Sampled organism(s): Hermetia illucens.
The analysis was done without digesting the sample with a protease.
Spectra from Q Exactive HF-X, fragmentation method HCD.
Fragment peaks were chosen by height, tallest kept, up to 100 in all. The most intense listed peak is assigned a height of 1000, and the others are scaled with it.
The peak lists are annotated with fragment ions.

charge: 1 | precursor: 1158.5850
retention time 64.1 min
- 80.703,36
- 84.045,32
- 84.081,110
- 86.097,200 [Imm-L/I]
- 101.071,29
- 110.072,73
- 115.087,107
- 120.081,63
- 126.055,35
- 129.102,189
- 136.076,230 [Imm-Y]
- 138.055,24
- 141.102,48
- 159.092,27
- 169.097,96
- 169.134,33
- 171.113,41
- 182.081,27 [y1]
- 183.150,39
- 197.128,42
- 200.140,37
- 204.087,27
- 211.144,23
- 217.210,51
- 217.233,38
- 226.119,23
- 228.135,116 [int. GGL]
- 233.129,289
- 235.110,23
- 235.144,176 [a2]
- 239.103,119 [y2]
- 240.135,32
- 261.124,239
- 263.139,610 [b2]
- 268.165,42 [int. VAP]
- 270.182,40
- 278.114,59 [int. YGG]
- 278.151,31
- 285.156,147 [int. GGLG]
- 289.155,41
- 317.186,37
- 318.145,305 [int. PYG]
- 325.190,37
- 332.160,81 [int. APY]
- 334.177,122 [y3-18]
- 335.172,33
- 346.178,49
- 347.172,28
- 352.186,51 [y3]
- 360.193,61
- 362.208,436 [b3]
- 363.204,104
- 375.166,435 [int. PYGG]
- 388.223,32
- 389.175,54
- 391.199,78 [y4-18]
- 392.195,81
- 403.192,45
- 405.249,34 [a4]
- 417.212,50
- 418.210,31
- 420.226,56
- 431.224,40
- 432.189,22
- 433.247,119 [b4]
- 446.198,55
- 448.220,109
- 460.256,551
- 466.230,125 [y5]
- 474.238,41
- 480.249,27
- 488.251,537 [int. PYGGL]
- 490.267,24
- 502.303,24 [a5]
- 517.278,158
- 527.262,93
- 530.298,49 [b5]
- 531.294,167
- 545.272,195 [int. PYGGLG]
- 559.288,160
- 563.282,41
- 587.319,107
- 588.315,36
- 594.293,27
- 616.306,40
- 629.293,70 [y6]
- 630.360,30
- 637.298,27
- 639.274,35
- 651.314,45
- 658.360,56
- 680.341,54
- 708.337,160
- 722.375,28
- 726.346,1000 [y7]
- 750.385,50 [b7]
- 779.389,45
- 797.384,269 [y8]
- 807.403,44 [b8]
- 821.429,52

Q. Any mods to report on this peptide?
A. No, nothing to report.

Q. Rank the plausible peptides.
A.
- VYVAPYGGLGY (0.99)

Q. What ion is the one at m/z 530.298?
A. Assignment for m/z 530.298: b5, i.e. the first 5 residues (VYVAP), charge 1+.

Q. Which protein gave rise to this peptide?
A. Uncharacterized protein (HERILL_LOCUS4036, A0A7R8UHC3), residues 17 to 27.